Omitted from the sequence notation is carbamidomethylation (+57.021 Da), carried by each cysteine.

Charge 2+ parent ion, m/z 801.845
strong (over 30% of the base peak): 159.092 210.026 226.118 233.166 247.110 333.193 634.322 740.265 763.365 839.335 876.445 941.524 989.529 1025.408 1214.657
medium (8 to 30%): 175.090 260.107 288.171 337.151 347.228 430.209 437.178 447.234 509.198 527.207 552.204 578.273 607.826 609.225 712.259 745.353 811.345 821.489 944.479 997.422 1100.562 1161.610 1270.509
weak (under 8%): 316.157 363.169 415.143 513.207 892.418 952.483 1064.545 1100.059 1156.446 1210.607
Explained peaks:
| m/z | ion |
|---|---|
| 333.193 | y2 +WK |
| 447.234 | y3 +N |
| 578.273 | y4 +M |
| 437.178 | b4 |
| 552.204 | b5 +D |
| 609.225 | b6 +G |
| 740.265 | b7 +M |
| 839.335 | b8 +V |
| 1025.408 | b9 +W |
| 513.207 | b9(2+) |
| 1156.446 | b10 +M |
| 1270.509 | b11 +N |
| 430.209 | y3-NH3 |
| 997.422 | a9 |
| 159.092 | imm. W |
Call: (+26)-HGTDDGMVWMNWK
Confidence: favoured
Neutral mass: 1601.675 Da

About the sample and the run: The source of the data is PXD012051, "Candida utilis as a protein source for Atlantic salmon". organism=Salmo salar. Experimental condition: material: blood plasma. Protease: trypsin. Acquisition instrument: Q Exactive.